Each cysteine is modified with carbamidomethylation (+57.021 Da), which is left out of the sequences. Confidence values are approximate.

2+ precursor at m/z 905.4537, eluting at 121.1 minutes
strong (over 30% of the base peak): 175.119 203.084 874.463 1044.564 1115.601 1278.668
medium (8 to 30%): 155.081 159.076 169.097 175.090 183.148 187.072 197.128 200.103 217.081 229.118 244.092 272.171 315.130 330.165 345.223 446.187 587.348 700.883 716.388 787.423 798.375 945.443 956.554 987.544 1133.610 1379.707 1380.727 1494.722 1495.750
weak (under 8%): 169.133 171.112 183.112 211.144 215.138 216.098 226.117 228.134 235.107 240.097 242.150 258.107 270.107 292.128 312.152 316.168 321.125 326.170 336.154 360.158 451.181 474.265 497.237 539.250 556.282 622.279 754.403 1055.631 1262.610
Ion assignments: 175.119 y1, 345.223 y3, 474.265 y4, 587.348 y5, 716.388 y6, 787.423 y7, 874.463 y8, 987.544 y9, 1044.564 y10, 1115.601 y11, 1278.668 y12, 1379.707 y13, 1494.722 y14, 203.084 b2, 316.168 b3, 175.090 a2, 159.076 internal-SA, 171.112 internal-GL, 217.081 internal-DT, 229.118 internal-LD, 235.107 internal-YA, 242.150 internal-AGL, 292.128 internal-YAG, 312.152 internal-LDT-H2O, 330.165 internal-LDT, 336.154 internal-TYA, 360.158 internal-MLD, 451.181 internal-DTYA
Best match: AMLDTYAGLSAELEAVR
Confidence: 0.99
Formula: C78H128N20O27S
Theoretical neutral mass: 1808.8978 Da
Share of listed intensity explained: 64%
Bonds covered: 14 of 16

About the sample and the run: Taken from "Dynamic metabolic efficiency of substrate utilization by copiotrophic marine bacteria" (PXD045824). The study's record names Alteromonas macleodii and Ruegeria pomeroyi DSS-3. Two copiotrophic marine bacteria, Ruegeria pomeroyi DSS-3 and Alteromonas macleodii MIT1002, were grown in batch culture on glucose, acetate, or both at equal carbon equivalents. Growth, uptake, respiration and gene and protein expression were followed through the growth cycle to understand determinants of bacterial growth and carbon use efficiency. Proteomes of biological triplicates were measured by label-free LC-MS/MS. The digest was prepared with trypsin. Note that the instrument was Orbitrap Fusion.